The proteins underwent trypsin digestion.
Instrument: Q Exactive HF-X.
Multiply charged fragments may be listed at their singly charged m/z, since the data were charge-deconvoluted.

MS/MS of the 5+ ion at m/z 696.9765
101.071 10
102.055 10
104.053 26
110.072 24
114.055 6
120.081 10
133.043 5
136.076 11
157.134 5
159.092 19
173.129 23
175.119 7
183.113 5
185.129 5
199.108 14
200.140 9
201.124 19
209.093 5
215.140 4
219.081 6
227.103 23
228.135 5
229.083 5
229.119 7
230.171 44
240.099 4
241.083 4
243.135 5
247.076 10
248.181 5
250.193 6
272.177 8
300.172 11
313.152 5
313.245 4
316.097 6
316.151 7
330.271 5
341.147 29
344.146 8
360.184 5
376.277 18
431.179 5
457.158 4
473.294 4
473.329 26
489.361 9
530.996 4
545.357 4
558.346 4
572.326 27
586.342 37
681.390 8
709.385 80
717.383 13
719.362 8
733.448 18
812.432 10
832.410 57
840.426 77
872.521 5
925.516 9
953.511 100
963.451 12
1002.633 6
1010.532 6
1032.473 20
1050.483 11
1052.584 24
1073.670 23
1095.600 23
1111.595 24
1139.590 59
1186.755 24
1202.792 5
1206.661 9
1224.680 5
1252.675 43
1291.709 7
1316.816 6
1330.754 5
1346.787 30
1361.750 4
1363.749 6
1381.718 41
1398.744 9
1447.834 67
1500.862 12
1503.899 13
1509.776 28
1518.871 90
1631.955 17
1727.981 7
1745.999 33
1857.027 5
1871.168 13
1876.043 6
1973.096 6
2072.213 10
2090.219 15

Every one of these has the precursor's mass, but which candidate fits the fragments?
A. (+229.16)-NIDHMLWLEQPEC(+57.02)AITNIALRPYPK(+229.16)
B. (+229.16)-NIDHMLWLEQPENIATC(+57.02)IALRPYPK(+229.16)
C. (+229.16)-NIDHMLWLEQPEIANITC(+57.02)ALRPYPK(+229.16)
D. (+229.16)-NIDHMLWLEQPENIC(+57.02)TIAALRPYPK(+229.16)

Choose B, (+229.16)-NIDHMLWLEQPENIATC(+57.02)IALRPYPK(+229.16). For the b and y ions, the match counts are 15 for A, 19 for B, 15 for C and 16 for D.

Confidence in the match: 99%
Fragment assignments:
953.511,b6
1518.871,y11
709.385,b4
840.426,b5
1447.834,y10
1139.590,b7
230.171,cleaved tag
1252.675,b8
1381.718,b9
1745.999,y13
1346.787,y9
341.147,internal-PEN
1509.776,b10
572.326,b3
473.329,y2
104.053,imm(M)
1111.595,a7
110.072,imm(H)
1186.755,y8
1073.670,y7
227.103,internal-PE
201.124,internal-ID-CO
159.092,imm(W)
376.277,y1
733.448,y4
1631.955,y12
199.108,internal-PE-CO
1500.862,y11-H2O
300.172,internal-LW
136.076,imm(Y)
102.055,imm(E)
101.071,imm(Q)
812.432,a5
200.140,internal-NI-CO
925.516,a6
272.177,internal-LW-CO
681.390,a4
229.119,internal-ID
1727.981,y13-H2O
1002.633,y6
157.134,internal-IA-CO
1857.027,y14-H2O
209.093,internal-PE-H2O
872.521,y5-NH3
1224.680,a8
228.135,internal-NI
243.135,internal-LE
133.043,imm(C(cam))
185.129,internal-IA
215.140,internal-LE-CO